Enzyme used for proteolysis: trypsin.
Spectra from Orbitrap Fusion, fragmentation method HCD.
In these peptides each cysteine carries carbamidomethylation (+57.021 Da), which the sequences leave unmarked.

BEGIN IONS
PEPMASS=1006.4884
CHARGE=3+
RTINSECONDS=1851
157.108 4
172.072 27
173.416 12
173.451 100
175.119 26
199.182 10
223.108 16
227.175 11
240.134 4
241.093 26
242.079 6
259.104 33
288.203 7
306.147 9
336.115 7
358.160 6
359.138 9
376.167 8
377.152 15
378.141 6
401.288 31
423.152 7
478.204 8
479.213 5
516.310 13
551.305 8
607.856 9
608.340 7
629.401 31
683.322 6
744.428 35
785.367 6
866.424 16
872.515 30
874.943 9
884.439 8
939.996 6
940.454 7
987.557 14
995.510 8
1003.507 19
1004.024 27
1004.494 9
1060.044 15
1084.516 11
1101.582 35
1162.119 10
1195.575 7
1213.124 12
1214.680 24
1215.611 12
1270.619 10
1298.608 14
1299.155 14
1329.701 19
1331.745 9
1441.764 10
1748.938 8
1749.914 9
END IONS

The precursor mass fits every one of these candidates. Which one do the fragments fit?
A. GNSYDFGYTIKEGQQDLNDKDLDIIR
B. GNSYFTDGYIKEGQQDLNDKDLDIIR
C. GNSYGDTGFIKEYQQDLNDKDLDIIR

C: GNSYGDTGFIKEYQQDLNDKDLDIIR. Number of matched b and y ions: 14 for A, 14 for B and 18 for C.

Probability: 0.99
Identified fragments:
y1-H2O	157.108
b2	172.072
y1	175.119
int. II-CO	199.182
int. II	227.175
b3-H2O	241.093
b3-NH3	242.079
b3	259.104
y2	288.203
int. TGF	306.147
y3	401.288
int. SYGD	423.152
y4	516.310
y9²⁺	551.305
y5	629.401
y6	744.428
y14-NH3²⁺	866.424
y7	872.515
y14²⁺	874.943
y8	987.557
y16²⁺	1003.507
y17²⁺	1060.044
y9	1101.582
y19²⁺	1162.119
y10	1214.680
y11	1329.701